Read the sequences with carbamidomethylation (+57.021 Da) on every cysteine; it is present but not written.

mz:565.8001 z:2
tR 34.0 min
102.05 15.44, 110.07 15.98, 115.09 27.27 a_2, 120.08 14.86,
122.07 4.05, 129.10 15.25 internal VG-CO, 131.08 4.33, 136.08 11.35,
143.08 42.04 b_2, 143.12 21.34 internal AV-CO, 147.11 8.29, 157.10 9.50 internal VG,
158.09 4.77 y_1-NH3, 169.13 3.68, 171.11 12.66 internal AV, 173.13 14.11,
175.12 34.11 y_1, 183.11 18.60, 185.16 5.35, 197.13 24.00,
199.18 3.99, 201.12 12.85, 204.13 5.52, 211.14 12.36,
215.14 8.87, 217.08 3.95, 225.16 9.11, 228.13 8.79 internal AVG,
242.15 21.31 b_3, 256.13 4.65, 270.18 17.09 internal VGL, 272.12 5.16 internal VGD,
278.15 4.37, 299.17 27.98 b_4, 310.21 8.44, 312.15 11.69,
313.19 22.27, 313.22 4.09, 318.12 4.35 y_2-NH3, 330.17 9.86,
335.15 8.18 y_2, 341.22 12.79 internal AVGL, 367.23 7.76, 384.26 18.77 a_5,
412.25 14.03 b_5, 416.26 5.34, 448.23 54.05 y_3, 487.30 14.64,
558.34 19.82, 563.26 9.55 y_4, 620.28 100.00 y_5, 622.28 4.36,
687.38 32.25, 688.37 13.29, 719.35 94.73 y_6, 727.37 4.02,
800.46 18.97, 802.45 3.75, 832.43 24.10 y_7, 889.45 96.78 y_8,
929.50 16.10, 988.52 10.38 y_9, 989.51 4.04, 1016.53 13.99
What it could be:
* AAVGLVGDLCR - 0.99
Modifications: only the fixed ones
Elemental formula: C47H83N15O15S
Theoretical neutral mass: 1129.5914 Da
Precursor mass error: -5.1 ppm
Matched intensity: 62%
Taxon: Homo sapiens
Stretches of unproven order: none

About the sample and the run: The sample was sourced from Homo sapiens. Sample details: run type: fraction series; strain: MHCC97H; material: cells; health: hepatocellular carcinoma; method: Q Exactive, data-dependent LC-MS/MS. The fragments were produced by HCD.